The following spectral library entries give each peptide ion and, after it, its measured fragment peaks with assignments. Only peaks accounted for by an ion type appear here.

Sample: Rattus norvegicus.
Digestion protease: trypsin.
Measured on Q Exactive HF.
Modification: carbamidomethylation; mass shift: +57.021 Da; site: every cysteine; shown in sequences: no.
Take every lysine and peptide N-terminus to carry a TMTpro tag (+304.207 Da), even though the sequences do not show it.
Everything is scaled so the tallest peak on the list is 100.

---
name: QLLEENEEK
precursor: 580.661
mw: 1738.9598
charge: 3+
productMz: [1160.613, 1064.510, 935.466, 917.526, 823.447, 806.422, 788.483, 760.489, 709.405, 691.395, 659.441, 631.446, 562.352, 546.357, 518.362, 451.320, 433.273, 405.278, 373.135, 355.125, 305.214, 259.092, 244.093, 243.134, 241.082, 231.097, 226.082, 216.098]
I: [4, 3, 5, 5, 8, 5, 17, 2, 13, 6, 53, 7, 13, 100, 11, 55, 67, 5, 3, 4, 11, 6, 6, 3, 7, 3, 9, 3]
label: ["b7", "y6-NH3", "y5-NH3", "b5", "y4", "y4-NH3", "b4", "a4", "y3", "y3-H2O", "b3", "a3", "y2-H2O", "b2", "a2", "y1", "b1", "a1", "int. EEN", "int. EEN-H2O", "tag ion", "int. EE", "int. EN", "int. LE", "int. EE-H2O", "int. EE-CO", "int. EN-H2O", "int. EN-CO"]
Conf.: 99%

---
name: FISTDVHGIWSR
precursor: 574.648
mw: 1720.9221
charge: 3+
productMz: [1270.655, 1161.623, 1157.570, 1070.538, 969.490, 967.542, 939.548, 868.473, 854.463, 755.395, 652.399, 634.388, 618.336, 565.367, 561.314, 452.283, 448.230, 431.203, 424.288, 305.214, 262.149, 237.135, 195.088, 175.119, 159.092, 158.092, 120.081, 110.071]
I: [13, 6, 23, 7, 10, 18, 5, 75, 17, 80, 11, 8, 94, 21, 12, 30, 12, 6, 5, 12, 8, 6, 7, 32, 11, 5, 14, 100]
label: ["y11", "b8", "y10", "y9", "y8", "b6", "a6", "b5", "y7", "y6", "b3", "b3-H2O", "y5", "b2", "y4", "b1", "y3", "y3-NH3", "a1", "tag ion", "y2", "int. VH", "int. HG", "y1", "imm(W)", "y1-NH3", "imm(F)", "imm(H)"]
Conf.: 99%

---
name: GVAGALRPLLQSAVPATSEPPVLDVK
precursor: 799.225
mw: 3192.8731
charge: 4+
productMz: [2123.213, 2105.200, 2095.217, 1994.170, 1976.160, 1966.177, 1907.138, 1889.132, 1806.090, 1735.052, 1638.000, 1620.978, 1610.006, 1538.933, 1520.922, 1510.938, 1467.896, 1449.884, 1380.864, 1252.806, 1139.720, 1071.672, 974.621, 929.583, 877.567, 778.499, 665.415, 621.360, 550.388, 522.292, 486.219, 461.304, 451.319, 425.239, 407.265, 294.181, 270.145, 252.134, 197.128, 195.113, 169.133, 169.097, 141.102]
I: [30, 12, 8, 7, 7, 1, 8, 2, 11, 2, 100, 1, 12, 51, 4, 7, 9, 5, 4, 4, 1, 82, 15, 2, 3, 15, 15, 2, 10, 7, 3, 2, 13, 2, 3, 5, 4, 2, 3, 1, 4, 4, 2]
label: ["b19", "b19-H2O", "a19", "b18", "b18-H2O", "a18", "b17", "b17-H2O", "b16", "b15", "b14", "b14-NH3", "a14", "b13", "b13-H2O", "a13", "b12", "b12-H2O", "b11", "b10", "b9", "y7", "y6", "b7", "y5", "y4", "y3", "int. PPVLDV", "y2", "int. PPVLD", "int. PATSE", "b2", "y1", "int. PVLD", "int. PPVL", "int. PPV", "int. PAT", "int. PAT-H2O", "int. VP", "int. PP", "int. VP-CO", "int. PA", "int. PA-CO"]
Conf.: 99%

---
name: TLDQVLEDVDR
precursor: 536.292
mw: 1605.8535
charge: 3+
productMz: [861.500, 845.435, 762.431, 746.368, 734.436, 634.373, 633.284, 519.345, 504.241, 406.262, 389.214, 305.214, 273.121, 175.119]
I: [18, 16, 99, 100, 18, 100, 64, 49, 33, 58, 41, 68, 16, 69]
label: ["b5", "y7", "b4", "y6", "a4", "b3", "y5", "b2", "y4", "b1", "y3", "tag ion", "y2-NH3", "y1"]
Conf.: 99%